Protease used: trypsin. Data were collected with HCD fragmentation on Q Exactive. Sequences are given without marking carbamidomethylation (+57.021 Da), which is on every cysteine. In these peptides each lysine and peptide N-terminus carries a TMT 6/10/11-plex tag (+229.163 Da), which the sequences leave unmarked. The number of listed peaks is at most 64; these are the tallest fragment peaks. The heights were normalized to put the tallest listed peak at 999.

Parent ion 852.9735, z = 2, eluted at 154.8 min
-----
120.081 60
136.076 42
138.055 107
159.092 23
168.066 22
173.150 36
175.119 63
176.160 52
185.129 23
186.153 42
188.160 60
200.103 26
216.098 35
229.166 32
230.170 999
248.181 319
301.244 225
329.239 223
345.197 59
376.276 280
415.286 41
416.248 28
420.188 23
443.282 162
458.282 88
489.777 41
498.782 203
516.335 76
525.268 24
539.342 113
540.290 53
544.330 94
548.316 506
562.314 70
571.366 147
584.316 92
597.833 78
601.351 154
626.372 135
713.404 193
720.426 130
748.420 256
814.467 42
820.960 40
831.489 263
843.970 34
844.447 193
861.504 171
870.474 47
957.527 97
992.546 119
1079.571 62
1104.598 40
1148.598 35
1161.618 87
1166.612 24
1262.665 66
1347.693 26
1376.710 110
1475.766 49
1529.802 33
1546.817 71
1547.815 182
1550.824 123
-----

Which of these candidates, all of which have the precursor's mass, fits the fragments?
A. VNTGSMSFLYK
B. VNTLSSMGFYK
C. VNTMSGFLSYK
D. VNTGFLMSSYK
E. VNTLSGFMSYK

Answer: D

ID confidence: very high, 99%
Peaks accounted for: 120.081 [immonium F]; 136.076 [immonium Y]; 216.098 [int NT]; 230.170 [intact tag]; 301.244 [a1]; 329.239 [b1]; 376.276 [y1]; 415.286 [a2]; 420.188 [int NTGF]; 443.282 [b2]; 516.335 [a3]; 539.342 [y2]; 544.330 [b3]; 601.351 [b4]; 626.372 [y3]; 713.404 [y4]; 720.426 [a5]; 748.420 [b5]; 843.970 [precursor-18(2+)]; 844.447 [y5]; 861.504 [b6]; 957.527 [y6]; 992.546 [b7]; 1079.571 [b8]; 1104.598 [y7]; 1148.598 [b9-18]; 1161.618 [y8]; 1166.612 [b9]; 1262.665 [y9]; 1376.710 [y10]